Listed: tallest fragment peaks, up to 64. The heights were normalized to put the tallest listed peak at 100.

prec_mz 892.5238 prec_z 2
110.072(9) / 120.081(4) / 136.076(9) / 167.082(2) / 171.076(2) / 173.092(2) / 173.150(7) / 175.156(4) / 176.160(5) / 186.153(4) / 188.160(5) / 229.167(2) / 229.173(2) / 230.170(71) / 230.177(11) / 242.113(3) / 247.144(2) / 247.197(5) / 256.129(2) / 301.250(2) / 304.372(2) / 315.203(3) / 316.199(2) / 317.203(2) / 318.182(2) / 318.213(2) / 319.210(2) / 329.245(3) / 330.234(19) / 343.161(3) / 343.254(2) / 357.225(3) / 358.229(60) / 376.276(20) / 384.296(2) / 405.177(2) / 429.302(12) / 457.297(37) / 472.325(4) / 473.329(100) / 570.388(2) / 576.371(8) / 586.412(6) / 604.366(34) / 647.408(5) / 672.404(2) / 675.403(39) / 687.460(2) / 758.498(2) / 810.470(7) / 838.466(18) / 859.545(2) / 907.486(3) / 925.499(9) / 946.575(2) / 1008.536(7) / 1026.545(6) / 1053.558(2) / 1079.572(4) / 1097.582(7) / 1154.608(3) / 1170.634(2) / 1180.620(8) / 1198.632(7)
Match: (tmt)-QVFAYSTATIPK(tmt) (0.99)
Molecular formula: C78[13C]8H136N16[15N]2O22
Theoretical neutral mass: 1783.0286 Da
Precursor mass error: +2.5 ppm
Cleavages seen: 11 of 11
Taxon: Homo sapiens
Measured neutral mass: 1783.033 Da
Peak assignments: 120.081 = immonium F, 136.076 = immonium Y, 173.092 = internal TA, 230.170 = intact tag, 247.144 = internal VF, 318.182 = internal VFA, 330.234 = a1, 358.229 = b1, 376.276 = y1, 429.302 = a2, 457.297 = b2, 473.329 = y2, 576.371 = a3, 586.412 = y3, 604.366 = b3, 647.408 = a4, 675.403 = b4, 687.460 = y4, 758.498 = y5, 810.470 = a5, 838.466 = b5, 859.545 = y6, 907.486 = b6-H2O, 925.499 = b6, 946.575 = y7, 1008.536 = b7-H2O, 1026.545 = b7, 1079.572 = b8-H2O, 1097.582 = b8, 1170.634 = a9, 1180.620 = b9-H2O, 1198.632 = b9

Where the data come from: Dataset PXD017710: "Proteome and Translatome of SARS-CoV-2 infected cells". The analysed material came from Homo sapiens. Sample conditions: run type: fraction series; material: cells; fraction: 7. Protease used: trypsin. The instrument in this experiment was Q Exactive HF; ions were fragmented by HCD.